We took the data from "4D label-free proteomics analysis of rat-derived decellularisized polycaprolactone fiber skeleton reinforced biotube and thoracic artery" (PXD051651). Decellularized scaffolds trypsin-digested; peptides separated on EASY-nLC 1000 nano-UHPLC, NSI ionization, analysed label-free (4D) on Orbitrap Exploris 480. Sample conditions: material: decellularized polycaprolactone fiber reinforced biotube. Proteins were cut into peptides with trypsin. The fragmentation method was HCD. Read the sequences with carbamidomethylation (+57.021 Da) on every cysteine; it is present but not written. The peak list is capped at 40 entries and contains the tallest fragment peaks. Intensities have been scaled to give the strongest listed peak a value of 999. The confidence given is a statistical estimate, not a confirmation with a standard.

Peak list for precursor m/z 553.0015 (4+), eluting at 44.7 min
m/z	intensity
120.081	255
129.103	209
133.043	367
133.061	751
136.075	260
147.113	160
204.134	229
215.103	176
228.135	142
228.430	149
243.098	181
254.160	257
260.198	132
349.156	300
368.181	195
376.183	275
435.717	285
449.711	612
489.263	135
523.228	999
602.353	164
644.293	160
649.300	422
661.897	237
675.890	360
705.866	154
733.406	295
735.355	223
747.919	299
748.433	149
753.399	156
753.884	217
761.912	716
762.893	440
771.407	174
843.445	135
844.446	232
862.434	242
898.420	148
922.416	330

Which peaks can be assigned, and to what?
y1 +K = 147.113 | y2 +G = 204.134 | y4 +GN(+0.98) = 376.183 | y5 +L = 489.263 | y6 +C = 649.300 | y8 +CL = 922.416 | b2 +RP = 254.160 | b7 = 735.355 | b7^2+ = 368.181 | b8 +Y = 898.420 | b8^2+ = 449.711 | b9^2+ +M(+15.99) = 523.228 | b9^3+ = 349.156 | b11^2+ +LE = 644.293 | y1-H2O = 129.103 | imm C(cam) = 133.043 | imm Y = 136.075

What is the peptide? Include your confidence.
RPHETGGYM(+15.99)LECLCLGN(+0.98)GK
Certainty: highly likely, 95%

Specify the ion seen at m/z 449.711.
The peak at m/z 449.711 is assigned to b8^2+, which represents the first 8 residues (RPHETGGY), charge 2+.

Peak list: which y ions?
y1, y2, y4, y5, y6 and y8.

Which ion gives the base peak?
The ion at m/z 523.228 is b9^2+, corresponding to the first 9 residues (RPHETGGYM), charge 2+.